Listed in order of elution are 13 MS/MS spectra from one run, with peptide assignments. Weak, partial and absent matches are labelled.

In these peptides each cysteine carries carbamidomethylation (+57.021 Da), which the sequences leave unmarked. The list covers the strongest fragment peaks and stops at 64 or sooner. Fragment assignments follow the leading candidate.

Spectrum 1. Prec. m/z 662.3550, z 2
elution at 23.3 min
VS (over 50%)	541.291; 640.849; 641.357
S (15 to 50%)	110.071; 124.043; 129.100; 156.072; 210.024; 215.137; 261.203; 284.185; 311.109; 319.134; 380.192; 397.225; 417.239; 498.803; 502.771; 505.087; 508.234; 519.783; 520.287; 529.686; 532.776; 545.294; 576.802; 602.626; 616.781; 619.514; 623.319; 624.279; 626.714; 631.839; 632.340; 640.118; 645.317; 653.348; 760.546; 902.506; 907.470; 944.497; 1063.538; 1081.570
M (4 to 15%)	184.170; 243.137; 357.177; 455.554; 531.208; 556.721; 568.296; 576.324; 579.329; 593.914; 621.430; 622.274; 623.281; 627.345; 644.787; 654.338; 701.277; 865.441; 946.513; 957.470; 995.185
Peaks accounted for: no assignments
Matches: no peptide assigned
Observed mass: 1322.695 Da

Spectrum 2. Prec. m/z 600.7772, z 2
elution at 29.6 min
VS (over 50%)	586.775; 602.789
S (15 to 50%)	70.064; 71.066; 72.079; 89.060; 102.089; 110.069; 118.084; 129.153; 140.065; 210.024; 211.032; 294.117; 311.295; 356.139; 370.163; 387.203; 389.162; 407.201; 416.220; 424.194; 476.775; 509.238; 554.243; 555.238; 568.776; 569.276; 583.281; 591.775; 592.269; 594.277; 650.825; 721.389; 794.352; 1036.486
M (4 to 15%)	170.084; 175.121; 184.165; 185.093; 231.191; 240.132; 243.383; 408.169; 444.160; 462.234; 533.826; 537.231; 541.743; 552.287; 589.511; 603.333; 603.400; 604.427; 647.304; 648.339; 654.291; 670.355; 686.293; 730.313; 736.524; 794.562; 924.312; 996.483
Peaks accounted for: 175.121 is y1; 387.203 is y3; 647.304 is y5; 794.352 is y6; 294.117 is b2; 407.201 is b3; 554.243 is b4; 389.162 is y6-NH3 2+; 509.238 is y8-H2O 2+; 568.776 is prec-CH4SO 2+; 591.775 is prec-H2O 2+; 592.269 is prec-NH3 2+; 70.064 is P immonium; 110.069 is H immonium
Matches:
1) (fo)-HQIM(ox)PYPDR 0.80
2) something unlisted 0.20
Observed mass: 1199.540 Da

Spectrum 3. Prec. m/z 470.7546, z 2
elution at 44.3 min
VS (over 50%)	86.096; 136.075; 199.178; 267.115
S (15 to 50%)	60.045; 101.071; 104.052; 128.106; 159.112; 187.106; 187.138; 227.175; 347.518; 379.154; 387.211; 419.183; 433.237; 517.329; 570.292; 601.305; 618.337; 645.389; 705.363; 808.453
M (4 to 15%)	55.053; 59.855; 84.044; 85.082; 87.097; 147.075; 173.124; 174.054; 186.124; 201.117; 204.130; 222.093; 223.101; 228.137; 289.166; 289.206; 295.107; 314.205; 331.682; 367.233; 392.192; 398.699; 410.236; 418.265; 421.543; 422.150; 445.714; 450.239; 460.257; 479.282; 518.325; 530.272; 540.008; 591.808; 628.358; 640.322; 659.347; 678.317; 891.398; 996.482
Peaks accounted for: 204.130 is y2; 418.265 is y4; 517.329 is y5; 645.389 is y6; 808.453 is y7; 295.107 is b2; 186.124 is y2-H2O; 187.106 is y2-NH3; 628.358 is y6-NH3; 267.115 is a2; 314.205 is int VTL; 84.044 is Q-NH3 immonium; 86.096 is L/I immonium; 101.071 is Q immonium; 104.052 is M immonium; 136.075 is Y immonium
Matches:
1) MYQVTLGK selected as M+1 0.98
Cleavages seen: 5 of 7
Observed mass: 939.495 Da (M+1 peak)

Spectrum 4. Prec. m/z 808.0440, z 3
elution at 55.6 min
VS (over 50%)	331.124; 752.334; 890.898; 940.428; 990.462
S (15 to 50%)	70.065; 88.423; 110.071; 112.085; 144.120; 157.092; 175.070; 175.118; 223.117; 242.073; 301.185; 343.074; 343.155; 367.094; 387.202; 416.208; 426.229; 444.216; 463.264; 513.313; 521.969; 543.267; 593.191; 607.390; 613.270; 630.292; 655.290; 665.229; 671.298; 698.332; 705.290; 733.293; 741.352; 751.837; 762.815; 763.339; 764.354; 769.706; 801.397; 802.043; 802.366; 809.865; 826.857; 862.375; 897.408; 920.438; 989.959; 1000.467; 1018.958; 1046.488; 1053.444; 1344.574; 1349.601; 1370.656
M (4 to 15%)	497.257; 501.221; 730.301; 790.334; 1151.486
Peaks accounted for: no assignments
Matches: unknown
Observed mass: 2421.110 Da

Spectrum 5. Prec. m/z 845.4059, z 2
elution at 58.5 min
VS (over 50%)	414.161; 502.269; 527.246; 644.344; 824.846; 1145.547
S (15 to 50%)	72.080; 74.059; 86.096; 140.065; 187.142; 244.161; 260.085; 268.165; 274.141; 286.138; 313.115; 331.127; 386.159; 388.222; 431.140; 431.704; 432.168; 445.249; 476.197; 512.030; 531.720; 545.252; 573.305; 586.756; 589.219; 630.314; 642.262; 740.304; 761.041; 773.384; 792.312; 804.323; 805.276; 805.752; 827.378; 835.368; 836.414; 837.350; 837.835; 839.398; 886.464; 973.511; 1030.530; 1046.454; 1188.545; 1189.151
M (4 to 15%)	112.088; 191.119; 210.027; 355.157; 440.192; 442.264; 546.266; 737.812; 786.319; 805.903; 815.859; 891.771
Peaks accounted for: 388.222 is y3; 445.249 is y4; 502.269 is y5; 573.305 is y6; 644.344 is y7; 773.384 is y8; 886.464 is y9; 973.511 is y10; 1030.530 is y11; 1145.547 is y12; 260.085 is b2; 331.127 is b3; 432.168 is b4; 545.252 is b5; 804.323 is b8; 1046.454 is b10; 313.115 is b3-H2O; 414.161 is b4-H2O; 527.246 is b5-H2O; 642.262 is b6-H2O; 786.319 is b8-H2O; 286.138 is int IDG; 72.080 is V immonium; 74.059 is T immonium; 86.096 is L/I immonium
Matches:
1) (carb)-DTATIDGSLEAAGGNVR 0.90
Precursor mass error: +0.4 ppm
Cleavages seen: 13 of 16
Observed mass: 1688.797 Da

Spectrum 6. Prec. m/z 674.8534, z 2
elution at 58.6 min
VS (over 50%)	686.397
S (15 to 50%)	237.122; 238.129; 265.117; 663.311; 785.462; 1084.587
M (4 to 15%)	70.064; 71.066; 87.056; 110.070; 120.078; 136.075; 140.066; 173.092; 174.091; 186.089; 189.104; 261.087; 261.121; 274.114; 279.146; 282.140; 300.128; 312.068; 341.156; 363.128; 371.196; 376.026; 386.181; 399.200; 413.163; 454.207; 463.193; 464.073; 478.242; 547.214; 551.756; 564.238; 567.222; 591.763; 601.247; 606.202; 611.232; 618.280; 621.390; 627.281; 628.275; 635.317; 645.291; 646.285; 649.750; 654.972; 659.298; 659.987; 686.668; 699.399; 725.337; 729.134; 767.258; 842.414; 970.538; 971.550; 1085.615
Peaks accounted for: 686.397 is y6; 785.462 is y7; 970.538 is y9; 1084.587 is y10; 265.117 is b2; 564.238 is b5; 663.311 is b6; 547.214 is b5-NH3; 645.291 is b6-H2O; 646.285 is b6-NH3; 237.122 is a2; 300.128 is int NGQ; 399.200 is int PGPF; 463.193 is int YNGQ; 70.064 is P immonium; 87.056 is N immonium; 120.078 is F immonium; 136.075 is Y immonium
Matches:
1) TYNGQVPGPFIR 0.70
2) something unlisted 0.30
Observed mass: 1347.692 Da

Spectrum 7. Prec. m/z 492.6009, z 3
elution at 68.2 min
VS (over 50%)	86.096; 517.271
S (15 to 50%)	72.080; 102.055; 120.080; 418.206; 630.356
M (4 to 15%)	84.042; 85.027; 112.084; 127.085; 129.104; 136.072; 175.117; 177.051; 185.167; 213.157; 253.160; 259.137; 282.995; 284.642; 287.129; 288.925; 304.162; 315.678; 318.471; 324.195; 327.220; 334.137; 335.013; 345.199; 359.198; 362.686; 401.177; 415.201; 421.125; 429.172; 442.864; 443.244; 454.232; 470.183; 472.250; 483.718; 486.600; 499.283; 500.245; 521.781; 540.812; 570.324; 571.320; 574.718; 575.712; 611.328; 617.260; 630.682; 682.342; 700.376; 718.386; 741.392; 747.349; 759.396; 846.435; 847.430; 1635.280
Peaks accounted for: 175.117 is y1; 304.162 is y2; 418.206 is y3; 517.271 is y4; 259.137 is y4 2+; 630.356 is y5; 315.678 is y5 2+; 759.396 is y6; 213.157 is b2; 499.283 is b4; 570.324 is b5; 359.198 is b6 2+; 846.435 is b7; 287.129 is y2-NH3; 401.177 is y3-NH3; 500.245 is y4-NH3; 741.392 is y6-H2O; 700.376 is b6-NH3; 415.201 is b7-NH3 2+; 185.167 is a2; 486.600 is prec-H2O 3+; 334.137 is int DAF; 72.080 is V immonium; 86.096 is L/I immonium; 102.055 is E immonium; 120.080 is F immonium
Matches:
1) IVK(carb)DAFEIVNER 0.85
2) something unlisted 0.15
Precursor mass error: +1.9 ppm
Cleavages seen: 9 of 11
Protein match: Small ribosomal subunit protein uS7 (rps7, I3R1G8)
Protein positions: 92-103
Species: Haloferax mediterranei
Observed mass: 1474.781 Da

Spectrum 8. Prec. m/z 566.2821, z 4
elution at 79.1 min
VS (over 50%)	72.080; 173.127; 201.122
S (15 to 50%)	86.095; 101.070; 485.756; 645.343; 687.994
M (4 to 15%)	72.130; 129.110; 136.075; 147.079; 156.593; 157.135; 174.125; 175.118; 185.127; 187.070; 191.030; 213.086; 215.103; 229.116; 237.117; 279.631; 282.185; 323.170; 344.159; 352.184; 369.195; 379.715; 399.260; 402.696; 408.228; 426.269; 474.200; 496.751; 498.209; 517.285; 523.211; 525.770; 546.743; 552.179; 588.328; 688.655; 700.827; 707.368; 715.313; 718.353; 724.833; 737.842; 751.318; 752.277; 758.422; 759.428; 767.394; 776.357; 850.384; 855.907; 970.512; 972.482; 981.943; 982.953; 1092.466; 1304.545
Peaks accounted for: 175.118 is y1; 156.593 is y2 2+; 588.328 is y4; 645.343 is y5; 323.170 is y5 2+; 758.422 is y6; 379.715 is y6 2+; 970.512 is y8; 485.756 is y8 2+; 767.394 is y13 2+; 981.943 is y17 2+; 687.994 is y18 3+; 201.122 is b2; 408.228 is y3-NH3; 282.185 is b3-H2O; 173.127 is a2; 187.070 is int GE; 213.086 is int DP; 215.103 is int VD; 229.116 is int LD; 72.080 is V immonium; 86.095 is L/I immonium; 101.070 is Q immonium; 136.075 is Y immonium
Matches:
1) TVVDGEQVVDLDPDIGYLHR plus a sodium ion in place of a proton (+21.982 Da), site not determined 0.40
2) something unlisted 0.60
Observed mass: 2261.099 Da

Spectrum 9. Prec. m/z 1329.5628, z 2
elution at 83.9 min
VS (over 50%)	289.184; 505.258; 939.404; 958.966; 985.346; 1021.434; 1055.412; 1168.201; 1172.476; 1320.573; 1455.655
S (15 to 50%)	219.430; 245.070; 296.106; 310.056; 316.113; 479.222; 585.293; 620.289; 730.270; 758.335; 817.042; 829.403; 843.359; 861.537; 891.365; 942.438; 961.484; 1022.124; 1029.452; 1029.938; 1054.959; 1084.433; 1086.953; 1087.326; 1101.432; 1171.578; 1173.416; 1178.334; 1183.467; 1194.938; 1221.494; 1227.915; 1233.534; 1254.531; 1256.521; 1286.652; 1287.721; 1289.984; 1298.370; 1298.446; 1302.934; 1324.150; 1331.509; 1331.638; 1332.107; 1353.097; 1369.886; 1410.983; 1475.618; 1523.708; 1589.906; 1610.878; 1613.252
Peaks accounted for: no assignments
Matches: not identified
Observed mass: 2657.111 Da

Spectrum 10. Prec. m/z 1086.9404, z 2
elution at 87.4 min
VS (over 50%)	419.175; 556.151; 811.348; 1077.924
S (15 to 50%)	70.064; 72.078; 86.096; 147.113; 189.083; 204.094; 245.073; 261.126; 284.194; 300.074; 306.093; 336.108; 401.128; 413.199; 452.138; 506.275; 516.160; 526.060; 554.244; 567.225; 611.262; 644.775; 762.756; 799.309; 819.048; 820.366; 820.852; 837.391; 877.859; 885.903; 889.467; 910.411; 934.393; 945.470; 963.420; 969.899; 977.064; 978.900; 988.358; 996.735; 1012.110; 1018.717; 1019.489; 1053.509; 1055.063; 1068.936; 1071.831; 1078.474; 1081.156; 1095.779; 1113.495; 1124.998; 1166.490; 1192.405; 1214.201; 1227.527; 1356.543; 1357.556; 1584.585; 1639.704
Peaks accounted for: 306.093 is y3; 419.175 is y4; 811.348 is y8; 910.411 is y9; 1227.527 is y12; 1356.543 is y13; 1639.704 is y16; 1584.585 is b15; 963.420 is y10-H2O; 401.128 is b4-H2O; 516.160 is b5-H2O; 799.309 is b8-H2O; 189.083 is a2; 1077.924 is prec-H2O 2+; 284.194 is int GIL; 413.199 is int PSVE; 70.064 is P immonium; 72.078 is V immonium; 86.096 is L/I immonium
Matches:
1) ESSDDPSVEDMAVAEGILGDD + a sodium ion in place of a proton (+21.982 Da) (site open) 0.40
2) something unlisted 0.60
Observed mass: 2171.866 Da

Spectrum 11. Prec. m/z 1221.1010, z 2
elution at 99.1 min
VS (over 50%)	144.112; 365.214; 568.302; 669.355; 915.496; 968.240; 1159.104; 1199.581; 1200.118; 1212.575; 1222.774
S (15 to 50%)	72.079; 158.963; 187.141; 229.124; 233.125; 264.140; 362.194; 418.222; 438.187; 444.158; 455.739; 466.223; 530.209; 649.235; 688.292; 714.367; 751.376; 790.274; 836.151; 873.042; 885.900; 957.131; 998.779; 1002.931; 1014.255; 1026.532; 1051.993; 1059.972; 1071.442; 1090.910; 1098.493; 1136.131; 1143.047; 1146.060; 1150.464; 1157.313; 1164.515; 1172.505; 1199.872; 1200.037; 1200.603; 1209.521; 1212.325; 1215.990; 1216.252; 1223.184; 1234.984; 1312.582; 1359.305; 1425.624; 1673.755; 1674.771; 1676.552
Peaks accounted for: 1312.582 is y11; 1673.755 is y14; 1143.047 is y20 2+; 568.302 is b5; 669.355 is b6; 915.496 is b8; 365.214 is b3-NH3; 1212.575 is prec-NH3 2+; 72.079 is V immonium; 1674.771 is y14 13C
Matches:
1) (carb)-IPKGETVFTIYCDVEDAEIAK 0.35
2) something unlisted 0.65
Observed mass: 2440.187 Da

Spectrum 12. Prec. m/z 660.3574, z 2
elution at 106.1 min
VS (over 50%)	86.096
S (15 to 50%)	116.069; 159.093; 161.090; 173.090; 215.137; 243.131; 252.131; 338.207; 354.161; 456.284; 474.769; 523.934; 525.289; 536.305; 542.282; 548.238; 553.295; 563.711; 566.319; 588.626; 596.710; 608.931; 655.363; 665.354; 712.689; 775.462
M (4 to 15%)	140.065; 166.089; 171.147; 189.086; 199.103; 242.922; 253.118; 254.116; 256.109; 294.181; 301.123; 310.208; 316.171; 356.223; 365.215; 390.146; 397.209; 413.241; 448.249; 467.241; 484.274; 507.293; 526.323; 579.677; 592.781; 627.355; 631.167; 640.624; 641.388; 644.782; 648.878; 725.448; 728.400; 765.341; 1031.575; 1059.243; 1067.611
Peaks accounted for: 166.089 is y1; 253.118 is y2; 354.161 is y3; 467.241 is y4; 665.354 is y6; 243.131 is b2; 356.223 is b3; 655.363 is b6; 1067.611 is b10; 338.207 is b3-H2O; 566.319 is b5-H2O; 215.137 is a2; 397.209 is int DLAP; 413.241 is int LDLA; 86.096 is L/I immonium
Matches:
1) ELLDLAPTITSF 0.99
Precursor mass error: -1.4 ppm
Cleavages seen: 7 of 11
Protein match: Sulfatase (yidJ, I3R1T9)
Protein positions: 331-342
Species: Haloferax mediterranei
Observed mass: 1318.700 Da

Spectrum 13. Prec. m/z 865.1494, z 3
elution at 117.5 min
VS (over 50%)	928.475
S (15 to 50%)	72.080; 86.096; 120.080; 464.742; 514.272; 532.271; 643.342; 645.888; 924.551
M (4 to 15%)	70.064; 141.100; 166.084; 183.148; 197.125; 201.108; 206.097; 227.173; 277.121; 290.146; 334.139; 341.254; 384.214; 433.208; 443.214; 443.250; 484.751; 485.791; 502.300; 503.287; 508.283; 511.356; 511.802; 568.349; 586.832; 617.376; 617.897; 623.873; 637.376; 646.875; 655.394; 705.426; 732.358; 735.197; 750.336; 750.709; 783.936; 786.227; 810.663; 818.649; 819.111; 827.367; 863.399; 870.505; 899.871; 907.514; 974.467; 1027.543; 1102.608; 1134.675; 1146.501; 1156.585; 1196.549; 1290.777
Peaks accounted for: 290.146 is y2; 502.300 is y4; 732.358 is y6; 928.475 is y8; 464.742 is y8 2+; 1027.543 is y9; 514.272 is y9 2+; 1156.585 is y10; 227.173 is b2; 511.356 is b4; 924.551 is b8; 1134.675 is b10; 617.376 is b11 2+; 1290.777 is b12; 645.888 is b12 2+; 783.936 is b14 2+; 907.514 is b8-NH3; 637.376 is b12-NH3 2+; 277.121 is int FE; 334.139 is int GFE; 433.208 is int VGFE; 443.214 is int VDDL; 643.342 is int PLVGFE; 70.064 is P immonium; 72.080 is V immonium; 86.096 is L/I immonium; 120.080 is F immonium
Matches:
1) IIIK(carb)NGLEPLVGFEVPVDDLVDR 0.50
2) (carb)-IIIKNGLEPLVGFEVPVDDLVDR 0.10
3) something unlisted 0.40
The peaks do not settle the modification site.
Observed mass: 2592.426 Da

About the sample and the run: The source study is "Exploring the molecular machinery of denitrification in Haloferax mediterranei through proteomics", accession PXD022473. organism=Haloferax mediterranei ATCC 33500. The study characterises the membrane proteome of the haloarchaeon Haloferax mediterranei grown anaerobically with nitrate (denitrifying conditions). Membranes were solubilised with Triton X-100 into micelles, which were enriched for denitrification enzymes by two anion-exchange chromatography steps, and the crude extract and eluates were analysed by LC-MS/MS. For digestion, trypsin was used. Fragmented using CID.